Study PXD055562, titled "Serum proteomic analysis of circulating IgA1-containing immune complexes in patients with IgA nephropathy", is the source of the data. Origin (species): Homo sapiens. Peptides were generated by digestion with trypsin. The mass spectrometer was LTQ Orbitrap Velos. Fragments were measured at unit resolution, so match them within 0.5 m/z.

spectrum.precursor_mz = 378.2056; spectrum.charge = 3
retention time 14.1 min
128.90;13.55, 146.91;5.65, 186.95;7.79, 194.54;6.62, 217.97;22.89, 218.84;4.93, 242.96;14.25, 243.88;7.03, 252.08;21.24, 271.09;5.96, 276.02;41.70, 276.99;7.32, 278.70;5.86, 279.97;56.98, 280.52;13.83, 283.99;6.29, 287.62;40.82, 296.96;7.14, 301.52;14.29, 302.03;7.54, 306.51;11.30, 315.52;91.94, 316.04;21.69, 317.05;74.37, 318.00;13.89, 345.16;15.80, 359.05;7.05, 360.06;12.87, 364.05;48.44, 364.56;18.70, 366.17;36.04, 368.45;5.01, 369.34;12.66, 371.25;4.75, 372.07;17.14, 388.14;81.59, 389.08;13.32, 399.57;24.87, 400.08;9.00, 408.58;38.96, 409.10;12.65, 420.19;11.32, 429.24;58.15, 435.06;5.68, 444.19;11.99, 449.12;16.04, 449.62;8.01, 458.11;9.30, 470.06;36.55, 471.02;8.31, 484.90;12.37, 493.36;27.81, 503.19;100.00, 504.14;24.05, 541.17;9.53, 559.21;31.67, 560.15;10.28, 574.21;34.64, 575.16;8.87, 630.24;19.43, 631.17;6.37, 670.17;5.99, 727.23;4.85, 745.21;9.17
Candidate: GALM(+15.99)LENLQK
Conf.: tentative, 45%
Neutral mass: 1131.595 Da
Fragment matches: 316.04 [y5^2+ or b6^2+]; 388.14 [y3]; 484.90 [b9-H2O^2+]; 503.19 [y8^2+]; 745.21 [b7]